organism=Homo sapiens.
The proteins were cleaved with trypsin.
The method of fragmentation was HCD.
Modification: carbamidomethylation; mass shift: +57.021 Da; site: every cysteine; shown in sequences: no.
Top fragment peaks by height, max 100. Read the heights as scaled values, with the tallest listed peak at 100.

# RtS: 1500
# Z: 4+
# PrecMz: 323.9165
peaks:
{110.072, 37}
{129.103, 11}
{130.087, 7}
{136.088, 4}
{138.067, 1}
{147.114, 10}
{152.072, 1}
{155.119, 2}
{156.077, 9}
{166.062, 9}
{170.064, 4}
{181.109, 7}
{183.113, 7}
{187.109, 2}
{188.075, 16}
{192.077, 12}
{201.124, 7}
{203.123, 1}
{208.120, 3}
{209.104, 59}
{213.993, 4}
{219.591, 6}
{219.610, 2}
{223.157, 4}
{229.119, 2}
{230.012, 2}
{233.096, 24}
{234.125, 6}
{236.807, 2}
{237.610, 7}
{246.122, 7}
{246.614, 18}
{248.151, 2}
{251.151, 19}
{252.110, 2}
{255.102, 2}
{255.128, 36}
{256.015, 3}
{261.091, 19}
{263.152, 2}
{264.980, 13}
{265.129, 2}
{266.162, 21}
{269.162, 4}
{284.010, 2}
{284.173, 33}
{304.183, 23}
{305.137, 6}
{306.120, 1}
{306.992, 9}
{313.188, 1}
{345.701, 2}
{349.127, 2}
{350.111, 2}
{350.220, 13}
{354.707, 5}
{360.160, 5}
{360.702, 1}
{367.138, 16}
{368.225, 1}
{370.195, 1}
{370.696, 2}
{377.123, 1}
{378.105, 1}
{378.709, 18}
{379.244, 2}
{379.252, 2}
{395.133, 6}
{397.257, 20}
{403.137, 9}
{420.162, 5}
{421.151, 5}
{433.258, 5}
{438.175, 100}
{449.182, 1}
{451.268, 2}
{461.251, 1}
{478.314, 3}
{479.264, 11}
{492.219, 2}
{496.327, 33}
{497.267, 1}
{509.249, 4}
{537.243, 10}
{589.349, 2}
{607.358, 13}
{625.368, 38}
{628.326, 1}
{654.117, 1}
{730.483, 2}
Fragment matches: y1 +K = 147.114, y2 +H = 284.173, y3 +L = 397.257, y4 +V = 496.327, y5 +E = 625.368, y5²⁺ = 313.188, y6²⁺ +M = 378.709, b2 +AH = 209.104, b4 +ND = 438.175, b4²⁺ = 219.591, b5 +V = 537.243, y1-H2O = 129.103, y1-NH3 = 130.087, y2-H2O = 266.162, y3-H2O = 379.244, y4-H2O = 478.314, y5-H2O = 607.358, y5-H2O²⁺ = 304.183, y6-NH3²⁺ = 370.195, b3-H2O = 305.137, b3-NH3 = 306.120, b4-H2O = 420.162, b4-NH3 = 421.151, a2 = 181.109, a5 = 509.249, internal EV-CO = 201.124, internal LH-CO = 223.157, internal EV = 229.119, internal ME-CO = 233.096, internal LH = 251.151, internal HN = 252.110, internal ME = 261.091, internal VLH = 350.220, internal VME = 360.160, internal HND = 367.138, internal EVLH = 479.264, immonium H = 110.072
Interpretation: AHNDVMEVLHK
Assignment confidence: near certain, 99%
Mods: none
Calculated monoisotopic mass: 1291.6343 Da
Mass error: +2.0 ppm
Cleavages seen: 8 of 10
Measured neutral mass: 1291.637 Da
Residues the ladder does not order: A1-H2, N3-D4